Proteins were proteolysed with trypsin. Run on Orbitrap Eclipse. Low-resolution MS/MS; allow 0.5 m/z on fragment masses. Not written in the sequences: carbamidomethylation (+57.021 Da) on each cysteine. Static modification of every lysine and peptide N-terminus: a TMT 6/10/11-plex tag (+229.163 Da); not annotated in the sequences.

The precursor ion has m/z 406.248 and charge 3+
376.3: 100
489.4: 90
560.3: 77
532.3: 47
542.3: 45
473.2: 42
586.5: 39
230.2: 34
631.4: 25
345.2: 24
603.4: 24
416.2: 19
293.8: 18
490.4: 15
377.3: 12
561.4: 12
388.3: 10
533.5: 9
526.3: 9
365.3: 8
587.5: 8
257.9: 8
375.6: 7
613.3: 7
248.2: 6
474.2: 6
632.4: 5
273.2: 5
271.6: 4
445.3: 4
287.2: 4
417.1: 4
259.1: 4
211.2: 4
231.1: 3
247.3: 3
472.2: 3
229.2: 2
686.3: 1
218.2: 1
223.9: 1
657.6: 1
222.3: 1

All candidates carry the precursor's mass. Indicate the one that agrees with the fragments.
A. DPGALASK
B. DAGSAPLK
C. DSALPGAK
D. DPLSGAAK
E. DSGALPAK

Candidate B: DAGSAPLK. Matched b and y ions: 3 for A, 10 for B, 3 for C, 4 for D and 6 for E.

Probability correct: 99%
Annotated peaks: 293.8 -> y3^2 | 345.2 -> b1 | 376.3 -> y1 | 377.3 -> y1 M+1 | 388.3 -> a2 | 416.2 -> b2 | 417.1 -> b2 M+1 | 445.3 -> a3 | 473.2 -> b3 | 474.2 -> b3 M+1 | 489.4 -> y2 | 490.4 -> y2 M+1 | 542.3 -> b4-18 | 560.3 -> b4 | 561.4 -> b4 M+1 | 586.5 -> y3 | 587.5 -> y3 M+1 | 613.3 -> b5-18 | 631.4 -> b5 | 632.4 -> b5 M+1 | 657.6 -> y4